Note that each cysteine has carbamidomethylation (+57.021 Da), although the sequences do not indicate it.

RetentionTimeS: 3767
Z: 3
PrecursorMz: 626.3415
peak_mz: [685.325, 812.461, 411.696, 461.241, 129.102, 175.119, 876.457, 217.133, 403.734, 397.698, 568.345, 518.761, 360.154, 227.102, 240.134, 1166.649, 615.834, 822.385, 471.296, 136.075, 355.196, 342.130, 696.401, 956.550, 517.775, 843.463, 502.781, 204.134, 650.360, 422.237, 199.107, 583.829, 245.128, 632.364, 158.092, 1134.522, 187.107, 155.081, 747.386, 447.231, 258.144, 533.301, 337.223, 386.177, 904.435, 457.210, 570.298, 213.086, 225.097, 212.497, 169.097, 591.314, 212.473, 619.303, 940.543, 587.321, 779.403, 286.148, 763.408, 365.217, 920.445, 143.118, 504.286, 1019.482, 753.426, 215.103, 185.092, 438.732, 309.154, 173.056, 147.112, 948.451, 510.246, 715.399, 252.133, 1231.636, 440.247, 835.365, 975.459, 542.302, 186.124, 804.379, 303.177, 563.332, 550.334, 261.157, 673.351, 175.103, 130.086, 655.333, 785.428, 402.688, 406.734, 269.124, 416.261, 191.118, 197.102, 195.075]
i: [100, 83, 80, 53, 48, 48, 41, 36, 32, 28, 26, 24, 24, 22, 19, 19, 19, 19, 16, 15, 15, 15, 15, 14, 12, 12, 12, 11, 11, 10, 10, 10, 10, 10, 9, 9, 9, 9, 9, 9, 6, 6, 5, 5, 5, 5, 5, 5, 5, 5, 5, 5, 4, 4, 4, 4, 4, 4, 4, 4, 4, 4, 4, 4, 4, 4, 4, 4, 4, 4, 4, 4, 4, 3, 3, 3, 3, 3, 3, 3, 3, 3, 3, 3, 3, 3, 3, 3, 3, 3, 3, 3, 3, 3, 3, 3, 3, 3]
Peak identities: 147.112 (y_1+), 204.134 (y_2+), 471.296 (y_5+), 568.345 (y_6+), 696.401 (y_8+), 843.463 (y_9+), 422.237 (y_9++), 956.550 (y_10+), 386.177 (b_4+), 457.210 (b_5+), 570.298 (b_6+), 685.325 (b_7+), 822.385 (b_8+), 411.696 (b_8++), 517.775 (b_10++), 591.314 (b_11++), 655.333 (b_13++), 129.102 (y_1-H2O+), 130.086 (y_1-NH3+), 186.124 (y_2-H2O+), 187.107 (y_2-NH3+), 197.102 (b_2-NH3+), 804.379 (b_8-H2O+), 402.688 (b_8-H2O++), 904.435 (b_9-NH3+), 542.302 (a_6+), 252.133 (int. GPP), 309.154 (int. GPPG), 365.217 (int. PPGL)
First choice: GRGDALDHVLFAGPPGLGK (99%)
Modifications: none
Molecular formula: C84H133N25O24
Mass error: +3.8 ppm
Bond coverage: 12 of 18
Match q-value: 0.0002

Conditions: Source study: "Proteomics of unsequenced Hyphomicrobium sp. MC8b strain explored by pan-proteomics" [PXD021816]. Organism of origin: Hyphomicrobium sp. MC8b. Sample conditions: strain: MC8b; material: cells; medium: mineral minimal medium; time: exponential phase; genome: PRJEB40967. Proteolysis was carried out with trypsin. Instrument = Q Exactive HF.